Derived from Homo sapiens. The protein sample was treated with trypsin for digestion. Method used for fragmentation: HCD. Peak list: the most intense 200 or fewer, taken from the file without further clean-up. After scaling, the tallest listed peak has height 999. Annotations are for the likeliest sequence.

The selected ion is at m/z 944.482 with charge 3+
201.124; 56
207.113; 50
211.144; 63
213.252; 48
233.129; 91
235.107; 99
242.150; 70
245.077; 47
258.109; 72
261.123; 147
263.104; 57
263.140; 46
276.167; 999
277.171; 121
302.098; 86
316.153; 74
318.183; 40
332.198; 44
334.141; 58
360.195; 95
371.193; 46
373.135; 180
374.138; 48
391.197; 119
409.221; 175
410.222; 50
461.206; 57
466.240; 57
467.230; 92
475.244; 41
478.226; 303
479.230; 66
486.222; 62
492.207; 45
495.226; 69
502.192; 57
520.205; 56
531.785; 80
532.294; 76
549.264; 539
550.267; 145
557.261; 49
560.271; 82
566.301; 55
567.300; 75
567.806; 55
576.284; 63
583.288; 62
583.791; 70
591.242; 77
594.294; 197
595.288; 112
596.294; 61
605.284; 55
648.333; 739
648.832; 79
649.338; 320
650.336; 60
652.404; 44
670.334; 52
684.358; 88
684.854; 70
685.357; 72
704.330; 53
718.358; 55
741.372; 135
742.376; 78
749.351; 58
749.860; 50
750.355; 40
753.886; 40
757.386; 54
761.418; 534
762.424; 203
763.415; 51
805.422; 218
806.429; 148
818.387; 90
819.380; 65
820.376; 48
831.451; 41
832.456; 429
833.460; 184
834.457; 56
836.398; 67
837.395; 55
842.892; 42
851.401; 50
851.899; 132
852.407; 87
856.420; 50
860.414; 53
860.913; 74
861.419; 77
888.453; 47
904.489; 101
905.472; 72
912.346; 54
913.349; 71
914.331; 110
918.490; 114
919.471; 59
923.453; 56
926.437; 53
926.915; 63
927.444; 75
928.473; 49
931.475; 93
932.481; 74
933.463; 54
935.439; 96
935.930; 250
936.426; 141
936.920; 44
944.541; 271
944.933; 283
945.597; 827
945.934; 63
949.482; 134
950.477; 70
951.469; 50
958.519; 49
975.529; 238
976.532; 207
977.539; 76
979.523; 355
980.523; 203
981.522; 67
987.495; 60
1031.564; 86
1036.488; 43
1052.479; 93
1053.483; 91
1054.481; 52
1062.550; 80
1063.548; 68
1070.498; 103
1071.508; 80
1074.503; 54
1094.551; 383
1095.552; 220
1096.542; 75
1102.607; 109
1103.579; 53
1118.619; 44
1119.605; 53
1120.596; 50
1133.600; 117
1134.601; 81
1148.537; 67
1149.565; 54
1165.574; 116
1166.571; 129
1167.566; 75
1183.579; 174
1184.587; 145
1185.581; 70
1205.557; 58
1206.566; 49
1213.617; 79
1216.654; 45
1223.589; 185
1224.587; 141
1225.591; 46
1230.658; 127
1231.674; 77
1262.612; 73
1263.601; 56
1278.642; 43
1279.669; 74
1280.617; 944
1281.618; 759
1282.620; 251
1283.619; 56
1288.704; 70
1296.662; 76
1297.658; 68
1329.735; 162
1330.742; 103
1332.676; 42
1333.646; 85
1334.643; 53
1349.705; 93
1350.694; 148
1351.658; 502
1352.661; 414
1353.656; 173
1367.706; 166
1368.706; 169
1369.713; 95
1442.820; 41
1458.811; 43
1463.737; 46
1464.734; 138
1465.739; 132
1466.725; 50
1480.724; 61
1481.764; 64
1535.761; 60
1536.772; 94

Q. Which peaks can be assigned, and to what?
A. 207.113 is a2, 233.129 is int PY-CO, 235.107 is b2, 242.150 is int IAG, 245.077 is int ED, 258.109 is int AGE, 261.123 is int PY, 263.104 is int DF, 263.140 is int YV, 276.167 is y2, 277.171 is y2 isotope, 302.098 is int GED, 316.153 is y6-NH3^2+, 332.198 is int FAI, 334.141 is int DFA, 360.195 is int PYV, 371.193 is int IAGE, 373.135 is int AGED, 374.138 is int AGED isotope, 391.197 is y3, 461.206 is y4-NH3, 467.230 is a4, 478.226 is y4, 479.230 is y4 isotope, 495.226 is b4, 549.264 is y5, 550.267 is y5 isotope, 566.301 is a5, 576.284 is b5-H2O, 594.294 is b5, 648.333 is y6, 649.338 is y6 isotope, 650.336 is y6 2nd isotope, 741.372 is b6, 742.376 is b6 isotope, 761.418 is y7, 762.424 is y7 isotope, 832.456 is y8, 833.460 is y8 isotope, 834.457 is y8 2nd isotope, 979.523 is y9, 980.523 is y9 isotope, 981.522 is y9 2nd isotope, 1052.479 is b10-H2O, 1053.483 is b10-H2O isotope, 1054.481 is b10-H2O 2nd isotope, 1070.498 is b10, 1071.508 is b10 isotope, 1094.551 is y10, 1095.552 is y10 isotope, 1165.574 is b11-H2O, 1166.571 is b11-H2O isotope, 1167.566 is b11-H2O 2nd isotope, 1183.579 is b11, 1184.587 is b11 isotope, 1185.581 is b11 2nd isotope, 1223.589 is y11, 1224.587 is y11 isotope, 1225.591 is y11 2nd isotope, 1262.612 is y12-H2O, 1278.642 is b12-H2O, 1280.617 is y12, 1281.618 is y12 isotope, 1282.620 is y12 2nd isotope, 1283.619 is y12 3rd isotope, 1296.662 is b12, 1297.658 is b12 isotope, 1333.646 is y13-H2O, 1334.643 is y13-H2O isotope, 1349.705 is b13-H2O, 1351.658 is y13, 1352.661 is y13 isotope, 1353.656 is y13 2nd isotope, 1367.706 is b13, 1368.706 is b13 isotope, 1369.713 is b13 2nd isotope, 1464.734 is y14, 1465.739 is y14 isotope, 1535.761 is y15, 1536.772 is y15 isotope

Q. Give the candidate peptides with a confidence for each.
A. FSPYVFNGGTILAIAGEDFAIVASDTR, 0.99
Likely interfering peptide: VDTMIVQAISLLDDLDK/2 at m/z 945.00, with 605.284 is y5, 831.451 is y7, 1031.564 is y9, 1102.607 is y10, 1230.658 is y11, 1329.735 is y12, 1442.820 is y13